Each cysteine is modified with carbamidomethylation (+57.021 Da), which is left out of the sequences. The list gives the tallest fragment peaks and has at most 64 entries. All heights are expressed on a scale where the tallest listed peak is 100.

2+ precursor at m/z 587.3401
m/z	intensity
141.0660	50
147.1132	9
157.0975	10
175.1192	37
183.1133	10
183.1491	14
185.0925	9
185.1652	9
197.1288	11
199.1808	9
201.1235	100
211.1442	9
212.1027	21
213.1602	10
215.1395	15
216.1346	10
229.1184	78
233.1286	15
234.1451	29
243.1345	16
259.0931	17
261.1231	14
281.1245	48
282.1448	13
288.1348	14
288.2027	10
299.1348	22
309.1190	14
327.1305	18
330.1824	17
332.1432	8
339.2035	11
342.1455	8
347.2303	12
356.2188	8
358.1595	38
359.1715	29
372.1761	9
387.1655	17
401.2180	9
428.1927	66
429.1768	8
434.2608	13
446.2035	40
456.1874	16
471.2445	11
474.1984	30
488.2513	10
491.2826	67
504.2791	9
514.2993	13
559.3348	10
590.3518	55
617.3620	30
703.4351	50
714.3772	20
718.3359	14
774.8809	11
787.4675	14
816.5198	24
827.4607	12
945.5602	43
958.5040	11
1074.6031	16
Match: VEELLVGSISK
ID confidence: 99%
Other contenders: nothing close
Molecular formula: C52H92N12O18 | Cleavages seen: 10 of 10 | Source protein: DUF6817 domain-containing protein (KK1_031838, A0A151RVK5) | Location: 234-244 | Observed mass: 1172.666 Da | Residues whose order the peaks leave open: none
Labelled peaks:
141.0660	50	?
147.1132	9	y1
157.0975	10	internal-VG
175.1192	37	?
183.1133	10	?
183.1491	14	?
185.0925	9	?
185.1652	9	internal-LV-CO
197.1288	11	?
199.1808	9	?
201.1235	100	a2
211.1442	9	?
212.1027	21	?
213.1602	10	internal-LV
215.1395	15	internal-EL-CO
216.1346	10	y2-H2O
229.1184	78	b2
233.1286	15	?
234.1451	29	y2
243.1345	16	internal-EL
259.0931	17	internal-EE
261.1231	14	?
281.1245	48	?
282.1448	13	?
288.1348	14	?
288.2027	10	?
299.1348	22	?
309.1190	14	?
327.1305	18	?
330.1824	17	?
332.1432	8	?
339.2035	11	?
342.1455	8	?
347.2303	12	y3
356.2188	8	internal-ELL
358.1595	38	b3
359.1715	29	?
372.1761	9	internal-EEL
387.1655	17	?
401.2180	9	?
428.1927	66	?
429.1768	8	?
434.2608	13	y4
446.2035	40	?
456.1874	16	?
471.2445	11	b4
474.1984	30	?
488.2513	10	?
491.2826	67	y5
504.2791	9	?
514.2993	13	?
559.3348	10	?
590.3518	55	y6
617.3620	30	?
703.4351	50	y7
714.3772	20	?
718.3359	14	?
774.8809	11	?
787.4675	14	?
816.5198	24	y8
827.4607	12	?
945.5602	43	y9
958.5040	11	?
1074.6031	16	y10

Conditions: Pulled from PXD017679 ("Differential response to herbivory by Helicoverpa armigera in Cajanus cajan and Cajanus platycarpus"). The sample originates from Cajanus cajan. The sample: material: leaf. Protein cleavage by trypsin. Acquisition was done on Q Exactive HF.